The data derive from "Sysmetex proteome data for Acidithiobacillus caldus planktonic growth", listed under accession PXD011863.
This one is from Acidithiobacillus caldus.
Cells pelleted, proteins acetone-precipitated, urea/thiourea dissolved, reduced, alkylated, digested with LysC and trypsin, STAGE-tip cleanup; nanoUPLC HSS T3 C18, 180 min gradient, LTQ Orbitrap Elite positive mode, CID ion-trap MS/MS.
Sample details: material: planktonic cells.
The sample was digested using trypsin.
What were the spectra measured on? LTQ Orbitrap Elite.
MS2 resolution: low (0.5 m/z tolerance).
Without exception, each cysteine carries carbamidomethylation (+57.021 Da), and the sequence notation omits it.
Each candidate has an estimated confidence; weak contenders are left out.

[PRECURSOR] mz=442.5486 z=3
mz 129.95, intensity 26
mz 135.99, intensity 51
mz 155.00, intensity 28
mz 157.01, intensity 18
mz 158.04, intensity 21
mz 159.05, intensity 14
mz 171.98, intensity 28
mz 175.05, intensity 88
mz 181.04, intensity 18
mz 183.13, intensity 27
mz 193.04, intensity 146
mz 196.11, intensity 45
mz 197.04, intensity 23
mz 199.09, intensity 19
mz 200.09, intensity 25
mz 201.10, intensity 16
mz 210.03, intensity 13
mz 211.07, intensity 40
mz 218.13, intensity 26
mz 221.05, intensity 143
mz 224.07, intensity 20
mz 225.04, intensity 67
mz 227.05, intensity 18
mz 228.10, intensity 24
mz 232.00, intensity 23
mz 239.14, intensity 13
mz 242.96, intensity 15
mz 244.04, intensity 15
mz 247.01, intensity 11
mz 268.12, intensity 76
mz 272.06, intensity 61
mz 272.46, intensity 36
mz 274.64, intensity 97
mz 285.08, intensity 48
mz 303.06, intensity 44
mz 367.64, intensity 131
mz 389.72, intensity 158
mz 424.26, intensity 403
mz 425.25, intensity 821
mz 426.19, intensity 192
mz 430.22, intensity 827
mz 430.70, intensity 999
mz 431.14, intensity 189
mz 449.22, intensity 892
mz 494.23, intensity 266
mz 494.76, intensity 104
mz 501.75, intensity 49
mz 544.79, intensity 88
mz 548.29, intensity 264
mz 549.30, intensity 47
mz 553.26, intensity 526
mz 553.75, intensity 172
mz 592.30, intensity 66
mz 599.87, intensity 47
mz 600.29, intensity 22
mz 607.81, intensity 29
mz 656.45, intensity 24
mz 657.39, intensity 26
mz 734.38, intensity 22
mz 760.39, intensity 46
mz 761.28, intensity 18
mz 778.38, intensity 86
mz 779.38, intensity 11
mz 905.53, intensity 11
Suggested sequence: GYSLGNWVCAAK
Reliability: 0.99
Close rivals: none found
Chemical formula: C59H88N16O17S
Precursor mass error: +0.4 ppm
Intensity explained: 52%
Bond coverage: 7 of 11
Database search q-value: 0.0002
Protein match: Lysozyme C (LYZ, P00698)
Measured neutral mass: 1324.624 Da
Assigned peaks:
mz,ion
135.99,Imm-Y
193.04,a2
218.13,y2
221.05,b2
274.64,y5^2+
367.64,y6^2+
389.72,b7^2+
424.26,y7^2+
430.70,b8-H2O^2+
449.22,y4
548.29,y5
549.30,y5 M+1
553.26,y10^2+
592.30,b6
734.38,y6
760.39,b7-H2O
778.38,b7
779.38,b7 M+1
905.53,y8